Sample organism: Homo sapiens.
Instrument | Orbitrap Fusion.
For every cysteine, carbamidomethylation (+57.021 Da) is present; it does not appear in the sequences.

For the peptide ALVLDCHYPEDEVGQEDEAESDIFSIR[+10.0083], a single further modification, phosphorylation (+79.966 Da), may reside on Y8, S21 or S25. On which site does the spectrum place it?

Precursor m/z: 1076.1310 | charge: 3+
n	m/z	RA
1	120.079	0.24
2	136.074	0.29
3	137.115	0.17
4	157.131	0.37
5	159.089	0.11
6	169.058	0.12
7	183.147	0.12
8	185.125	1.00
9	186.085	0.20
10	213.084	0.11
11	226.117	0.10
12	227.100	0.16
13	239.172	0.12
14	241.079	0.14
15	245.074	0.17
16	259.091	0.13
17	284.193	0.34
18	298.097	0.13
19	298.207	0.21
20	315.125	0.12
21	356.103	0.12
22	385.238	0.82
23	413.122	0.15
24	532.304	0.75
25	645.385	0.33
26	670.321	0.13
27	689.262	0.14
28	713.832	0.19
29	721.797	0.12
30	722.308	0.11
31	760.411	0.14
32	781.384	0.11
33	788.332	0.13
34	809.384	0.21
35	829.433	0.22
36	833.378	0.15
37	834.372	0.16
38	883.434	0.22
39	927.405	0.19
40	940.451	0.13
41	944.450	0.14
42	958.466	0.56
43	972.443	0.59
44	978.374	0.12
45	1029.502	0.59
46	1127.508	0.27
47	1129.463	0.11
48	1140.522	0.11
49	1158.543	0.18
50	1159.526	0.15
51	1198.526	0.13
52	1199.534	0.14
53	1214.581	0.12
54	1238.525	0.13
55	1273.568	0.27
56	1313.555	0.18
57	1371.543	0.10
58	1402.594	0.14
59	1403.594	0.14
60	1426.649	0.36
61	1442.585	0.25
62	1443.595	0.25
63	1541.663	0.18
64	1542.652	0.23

The ion evidence from y3 at 385.238, y4 at 532.304 and y5 at 645.385 matches a modified S21 and not a modification on S25. y7 at 927.405, b8 at 972.443 and b12 at 1442.585 will fit S21 but will not fit Y8. The modification is placed on S21, which gives ALVLDCHYPEDEVGQEDEAES[+79.9663]DIFSIR[+10.0083].

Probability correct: 0.99
Fragment matches: [(298.21, "y2"), (385.24, "y3"), (532.30, "y4"), (645.39, "y5"), (760.41, "y6"), (927.41, "y7"), (1371.54, "y11"), (185.13, "b2"), (284.19, "b3"), (809.38, "b7"), (972.44, "b8"), (1198.53, "b10"), (1313.56, "b11"), (1442.59, "b12"), (721.80, "b12^2"), (1541.66, "b13"), (829.43, "y7-H3PO4"), (958.47, "y8-H3PO4"), (1029.50, "y9-H3PO4"), (1158.54, "y10-H3PO4"), (1238.53, "y10-H2O"), (1273.57, "y11-H3PO4"), (1402.59, "y12-H3PO4"), (157.13, "a2"), (781.38, "a7"), (944.45, "a8"), (186.09, "int GQ"), (227.10, "int PE"), (245.07, "int ED"), (298.10, "int CH"), (315.13, "int GQE"), (413.12, "int DCH"), (120.08, "F immonium"), (136.07, "Y immonium"), (722.31, "b12^2 M+1"), (1199.53, "b10 M+1"), (1403.59, "y12-H3PO4 M+1"), (1443.60, "b12 M+1"), (1542.65, "b13 M+1")]